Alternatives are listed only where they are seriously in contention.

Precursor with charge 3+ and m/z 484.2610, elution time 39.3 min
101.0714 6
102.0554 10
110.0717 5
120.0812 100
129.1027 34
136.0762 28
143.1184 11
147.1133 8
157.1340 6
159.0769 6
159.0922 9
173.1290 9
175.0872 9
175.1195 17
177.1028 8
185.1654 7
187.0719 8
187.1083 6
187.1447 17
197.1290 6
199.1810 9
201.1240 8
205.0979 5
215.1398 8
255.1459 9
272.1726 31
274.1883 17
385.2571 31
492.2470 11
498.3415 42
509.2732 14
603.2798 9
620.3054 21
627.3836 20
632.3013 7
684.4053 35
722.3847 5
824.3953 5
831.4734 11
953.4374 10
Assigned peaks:
* 120.0812 = imm. F
* 498.3415 = y4
* 684.4053 = y6
* 272.1726 = y2
* 385.2571 = y3
* 136.0762 = imm. Y
* 620.3054 = b5
* 627.3836 = y5
* 175.1195 = y1
* 492.2470 = b4
* 831.4734 = y7
* 953.4374 = b8
* 102.0554 = imm. E
* 255.1459 = y2-17
* 603.2798 = b5-17
* 177.1028 = int(FG-28)
* 187.0719 = int(GE)
* 159.0769 = int(GE-28)
* 101.0714 = imm. Q
* 824.3953 = b7
* 205.0979 = int(FG)
Ranking:
1. KYEAQFGEILPR (99%)
Chemical formula: C67H103N17O19 | Calculated monoisotopic mass: 1449.7616 Da | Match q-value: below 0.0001

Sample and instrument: Proteins extracted from anaerobic cultures, FASP trypsin digestion (30 kDa filters), desalted; 1 µg peptides on XSelect CSH C18 nanoLC, 90 min gradient, Orbitrap Fusion DDA, HCD MS2 at 30,000 resolution, 5 m/z isolation window. The sample: organism: mouse cecal microbiota; treatment: 100% U-13C glucose labelling; medium: deoxygenated M9 medium with 0.3 g/L sodium thioglycolate; setting: anaerobic incubation. Digestion was done with trypsin. Instrument used: Orbitrap Fusion Lumos. Fragmentation used: HCD.